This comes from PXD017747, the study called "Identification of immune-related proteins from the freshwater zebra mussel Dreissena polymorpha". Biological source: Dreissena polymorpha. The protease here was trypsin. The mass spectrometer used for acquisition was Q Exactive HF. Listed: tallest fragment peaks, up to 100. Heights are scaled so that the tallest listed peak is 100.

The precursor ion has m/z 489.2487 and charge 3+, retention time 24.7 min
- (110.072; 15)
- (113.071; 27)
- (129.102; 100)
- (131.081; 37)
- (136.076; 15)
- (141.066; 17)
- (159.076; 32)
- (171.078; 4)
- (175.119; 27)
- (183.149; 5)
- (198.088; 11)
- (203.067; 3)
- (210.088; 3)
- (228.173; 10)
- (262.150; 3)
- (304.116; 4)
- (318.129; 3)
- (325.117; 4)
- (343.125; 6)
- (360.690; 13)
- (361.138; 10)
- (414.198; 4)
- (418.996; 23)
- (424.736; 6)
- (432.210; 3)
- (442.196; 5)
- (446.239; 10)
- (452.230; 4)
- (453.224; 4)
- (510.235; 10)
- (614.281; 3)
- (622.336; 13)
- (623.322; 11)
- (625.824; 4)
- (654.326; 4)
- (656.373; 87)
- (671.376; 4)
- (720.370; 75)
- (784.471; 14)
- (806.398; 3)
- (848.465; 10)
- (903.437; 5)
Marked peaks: 175.119: y1 +R; 262.150: y2 +S; 510.235: y4 +TM[+15.9949]; 623.322: y5 +L; 720.370: y6 +P; 360.690: y6²⁺; 848.465: y7 +K; 424.736: y7²⁺; 625.824: y11²⁺; 159.076: b2 +GT; 446.239: y4-CH4SO; 656.373: y6-CH4SO; 784.471: y7-CH4SO; 141.066: b2-H2O; 198.088: b3-H2O; 131.081: a2; 304.116: internal-TSD; 361.138: internal-GTSD
Candidate peptides:
#1 GTGTSDVKPLTM[+15.9949]SR	0.99
Theoretical neutral mass: 1464.7242 Da; Precursor mass error: +0.0 ppm; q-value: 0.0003; Neutral mass: 1464.724 Da